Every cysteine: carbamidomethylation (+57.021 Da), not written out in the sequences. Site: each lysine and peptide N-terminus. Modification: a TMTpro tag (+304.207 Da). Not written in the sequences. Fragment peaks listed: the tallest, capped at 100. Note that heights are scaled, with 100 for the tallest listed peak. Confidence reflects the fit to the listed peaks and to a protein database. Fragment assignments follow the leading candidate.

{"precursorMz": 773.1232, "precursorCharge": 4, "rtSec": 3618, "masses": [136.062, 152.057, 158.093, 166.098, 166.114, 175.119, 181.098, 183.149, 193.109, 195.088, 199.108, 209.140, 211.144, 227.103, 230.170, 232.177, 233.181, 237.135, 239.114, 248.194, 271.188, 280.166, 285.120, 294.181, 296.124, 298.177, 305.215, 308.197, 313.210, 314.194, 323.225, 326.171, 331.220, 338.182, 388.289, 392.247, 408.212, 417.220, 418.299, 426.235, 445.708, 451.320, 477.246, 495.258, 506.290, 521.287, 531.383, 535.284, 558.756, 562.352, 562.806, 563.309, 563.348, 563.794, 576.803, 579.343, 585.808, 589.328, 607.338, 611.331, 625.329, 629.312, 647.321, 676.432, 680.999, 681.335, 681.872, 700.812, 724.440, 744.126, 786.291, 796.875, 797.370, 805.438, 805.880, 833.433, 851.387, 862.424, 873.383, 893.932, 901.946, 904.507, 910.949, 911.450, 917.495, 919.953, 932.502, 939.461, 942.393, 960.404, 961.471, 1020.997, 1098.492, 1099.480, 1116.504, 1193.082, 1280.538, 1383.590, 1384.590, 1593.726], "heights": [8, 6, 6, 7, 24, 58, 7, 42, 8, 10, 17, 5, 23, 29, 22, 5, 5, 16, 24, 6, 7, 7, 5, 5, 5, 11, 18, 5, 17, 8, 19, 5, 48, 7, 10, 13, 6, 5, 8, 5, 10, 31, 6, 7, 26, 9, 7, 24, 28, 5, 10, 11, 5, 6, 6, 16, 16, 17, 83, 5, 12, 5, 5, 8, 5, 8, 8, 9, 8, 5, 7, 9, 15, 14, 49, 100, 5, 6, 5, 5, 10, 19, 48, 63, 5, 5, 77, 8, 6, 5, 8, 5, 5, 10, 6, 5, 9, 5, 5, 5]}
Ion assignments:
175.119 y1
331.220 y2
166.114 y2(2+)
647.321 y5
445.708 y7(2+)
1116.504 y9
558.756 y9(2+)
392.247 b1
506.290 b2
607.338 b3
833.433 b5
932.502 b6
535.284 b7(2+)
585.808 b8(2+)
158.093 y1-NH3
313.210 y2-H2O
314.194 y2-NH3
629.312 y5-H2O
873.383 y7-NH3
1098.492 y9-H2O
1099.480 y9-NH3
700.812 y12-H3PO4(2+)
805.880 y14-H3PO4(2+)
862.424 y15-H3PO4(2+)
910.949 y16-H3PO4(2+)
961.471 y17-H3PO4(2+)
589.328 b3-H2O
576.803 b8-H2O(2+)
625.329 b9-H2O(2+)
681.872 b10-H2O(2+)
579.343 a3
805.438 a5
904.507 a6
181.098 internal TP-H2O
183.149 internal PL-CO
199.108 internal TP
209.140 internal VH-CO
211.144 internal PL
227.103 internal PE
237.135 internal VH
239.114 internal HT
280.166 internal PIS-H2O
298.177 internal PIS
308.197 internal PLP
326.171 internal PEV
338.182 internal VHT
426.235 internal PISQ
305.215 intact tag
911.450 y16-H3PO4(2+)+i
Candidate: SNTPEVHTPLPISQS[Phospho]PENESNDRR at M+1 [more likely than not, 80%]; else SNTPEVHTPLPIS[Phospho]QSPENESNDRR at M+1 [less likely, 15%]

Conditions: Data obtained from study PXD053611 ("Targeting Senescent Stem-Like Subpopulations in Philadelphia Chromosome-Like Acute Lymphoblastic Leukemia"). The sample was prepared from Mus musculus. Conditions of this sample: run type: fraction series; material: leukemia cells from xenograft; health: CRLF2-rearranged Ph-like B-cell acute lymphoblastic leukemia; treatment: ruxolitinib in vivo; extract: TiO2 phosphopeptide enrichment; mixed channels: ruxolitinib 0, 3, 7, 28, 56 days in two xenograft models; fraction: 14. Digestion was done with trypsin. MS2 spectra: HCD, acquired on Q Exactive HF.